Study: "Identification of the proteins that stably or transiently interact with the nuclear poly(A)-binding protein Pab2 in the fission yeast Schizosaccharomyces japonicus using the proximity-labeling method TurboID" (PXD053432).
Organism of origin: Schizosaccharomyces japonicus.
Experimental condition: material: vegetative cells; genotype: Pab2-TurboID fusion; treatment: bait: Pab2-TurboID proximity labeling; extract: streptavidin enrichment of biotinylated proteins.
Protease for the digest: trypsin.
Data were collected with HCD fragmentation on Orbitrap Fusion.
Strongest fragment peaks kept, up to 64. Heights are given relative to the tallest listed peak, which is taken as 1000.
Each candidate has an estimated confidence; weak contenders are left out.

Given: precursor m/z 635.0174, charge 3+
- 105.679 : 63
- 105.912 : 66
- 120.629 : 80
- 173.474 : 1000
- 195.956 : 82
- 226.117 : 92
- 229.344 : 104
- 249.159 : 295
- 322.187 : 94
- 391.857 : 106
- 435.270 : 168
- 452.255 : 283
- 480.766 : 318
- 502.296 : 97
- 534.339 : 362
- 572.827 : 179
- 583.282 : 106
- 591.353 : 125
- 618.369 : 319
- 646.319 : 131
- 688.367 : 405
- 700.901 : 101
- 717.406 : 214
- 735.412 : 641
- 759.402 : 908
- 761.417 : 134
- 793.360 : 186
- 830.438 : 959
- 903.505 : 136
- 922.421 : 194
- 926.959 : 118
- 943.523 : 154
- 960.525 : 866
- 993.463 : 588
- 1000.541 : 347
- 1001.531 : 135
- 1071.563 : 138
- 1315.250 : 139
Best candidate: HIAIVGSGPAGLAAADQLNK
Est. probability: 99%
Monoisotopic mass: 1902.0323 Da
Precursor mass error: -1.0 ppm
Assigned peaks: y8 830.438; y7 759.402; b11 960.525; b8 735.412; y6 688.367; b5 534.339; y10 1000.541; b11²⁺ 480.766; b10²⁺ 452.255; b8-H2O 717.406; b13²⁺ 572.827; b4 435.270; y9 943.523; b10 903.505; b6 591.353; y4 502.296; b3 322.187; int(GPA) 226.117